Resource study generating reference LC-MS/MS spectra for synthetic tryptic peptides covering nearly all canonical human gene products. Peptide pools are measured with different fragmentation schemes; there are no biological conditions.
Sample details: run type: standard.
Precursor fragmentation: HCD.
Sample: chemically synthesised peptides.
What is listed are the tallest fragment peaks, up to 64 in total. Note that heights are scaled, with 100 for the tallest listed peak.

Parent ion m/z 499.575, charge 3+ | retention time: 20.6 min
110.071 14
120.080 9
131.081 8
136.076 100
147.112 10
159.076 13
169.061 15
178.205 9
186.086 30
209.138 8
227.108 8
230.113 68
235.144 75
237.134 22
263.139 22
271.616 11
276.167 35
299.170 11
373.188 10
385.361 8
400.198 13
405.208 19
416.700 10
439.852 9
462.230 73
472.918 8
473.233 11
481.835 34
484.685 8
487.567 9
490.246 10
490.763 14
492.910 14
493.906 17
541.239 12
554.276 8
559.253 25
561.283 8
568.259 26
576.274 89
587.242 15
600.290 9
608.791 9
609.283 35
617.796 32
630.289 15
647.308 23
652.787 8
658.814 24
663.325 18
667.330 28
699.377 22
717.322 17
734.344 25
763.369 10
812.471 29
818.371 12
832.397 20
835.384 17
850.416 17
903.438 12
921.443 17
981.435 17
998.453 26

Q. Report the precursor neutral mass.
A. 1495.703 Da, which is the difference m/z − 1.00728 multiplied by 3.

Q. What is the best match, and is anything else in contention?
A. YVVHYTSANGETR
Confidence: 99%
Could also be: n/a

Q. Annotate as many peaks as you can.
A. [(136.076, "imm. Y"), (576.274, "y5"), (235.144, "a2"), (462.230, "y4"), (609.283, "y11-NH3^2"), (276.167, "y2"), (617.796, "y11^2"), (186.086, "int AN"), (667.330, "y12^2"), (568.259, "y10^2"), (998.453, "y9"), (559.253, "y5-NH3"), (734.344, "y7"), (658.814, "y12-NH3^2"), (647.308, "y6"), (263.139, "b2"), (237.134, "int VH"), (832.397, "b7-H2O"), (405.208, "y3"), (717.322, "y7-NH3"), (850.416, "b7"), (493.906, "p-NH3^3"), (981.435, "y9-NH3"), (835.384, "y8"), (921.443, "b8"), (630.289, "y6-NH3"), (110.071, "imm. H"), (400.198, "int VHY"), (159.076, "int SA"), (903.438, "b8-H2O"), (818.371, "y8-NH3"), (416.700, "b7-H2O^2"), (763.369, "b6"), (373.188, "b6-H2O^2"), (608.791, "y11-H2O^2"), (209.138, "int VH-CO"), (131.081, "int SA-CO"), (652.787, "b12-H2O^2")]

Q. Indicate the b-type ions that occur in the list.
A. b2, b6, b7 and b8.

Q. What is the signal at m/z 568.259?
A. m/z 568.259 is identified as y10^2, representing the last 10 residues (HYTSANGETR), charge 2+.

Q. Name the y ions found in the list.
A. y2, y3, y4, y5, y6, y7, y8, y9, y10, y11 and y12.

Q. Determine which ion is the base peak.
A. m/z: 136.076 | Ion: imm. Y | Description: the immonium ion of tyrosine